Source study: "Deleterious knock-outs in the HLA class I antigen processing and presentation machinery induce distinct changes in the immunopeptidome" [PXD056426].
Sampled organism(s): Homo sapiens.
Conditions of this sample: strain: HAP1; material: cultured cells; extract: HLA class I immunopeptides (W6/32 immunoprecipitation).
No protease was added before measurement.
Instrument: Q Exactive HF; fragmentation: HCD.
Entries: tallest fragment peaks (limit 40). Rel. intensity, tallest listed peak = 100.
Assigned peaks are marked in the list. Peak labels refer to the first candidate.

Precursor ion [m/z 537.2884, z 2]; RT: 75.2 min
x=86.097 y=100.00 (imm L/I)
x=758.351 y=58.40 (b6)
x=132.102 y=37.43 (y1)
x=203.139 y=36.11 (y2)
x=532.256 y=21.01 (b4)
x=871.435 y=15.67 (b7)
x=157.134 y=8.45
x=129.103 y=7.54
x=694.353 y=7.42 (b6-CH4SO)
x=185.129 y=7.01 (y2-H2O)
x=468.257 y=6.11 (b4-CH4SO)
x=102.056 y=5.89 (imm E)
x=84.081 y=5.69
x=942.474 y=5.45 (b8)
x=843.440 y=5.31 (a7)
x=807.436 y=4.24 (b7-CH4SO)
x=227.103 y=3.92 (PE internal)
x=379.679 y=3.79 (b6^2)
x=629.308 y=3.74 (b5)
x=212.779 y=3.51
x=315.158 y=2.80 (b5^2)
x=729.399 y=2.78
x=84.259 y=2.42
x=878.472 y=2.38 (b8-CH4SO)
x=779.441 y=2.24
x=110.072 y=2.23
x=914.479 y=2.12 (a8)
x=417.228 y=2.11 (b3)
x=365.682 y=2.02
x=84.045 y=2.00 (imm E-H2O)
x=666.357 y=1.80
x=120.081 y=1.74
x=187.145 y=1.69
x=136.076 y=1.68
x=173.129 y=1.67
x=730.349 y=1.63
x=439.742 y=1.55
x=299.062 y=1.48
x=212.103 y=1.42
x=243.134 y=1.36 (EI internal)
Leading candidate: RIM(ox)DPEIAL (confidence 0.99)
Calculated monoisotopic mass: 1072.5587 Da
Precursor error: +3.3 ppm
Share of listed intensity explained: 87%
Cleavages seen: 6 of 8
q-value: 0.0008
Protein match: Cleavage stimulation factor subunit 2 tau variant (CSTF2T, Q9H0L4)
Position in protein: 180-188
Taxon: Homo sapiens
Neutral mass: 1072.562 Da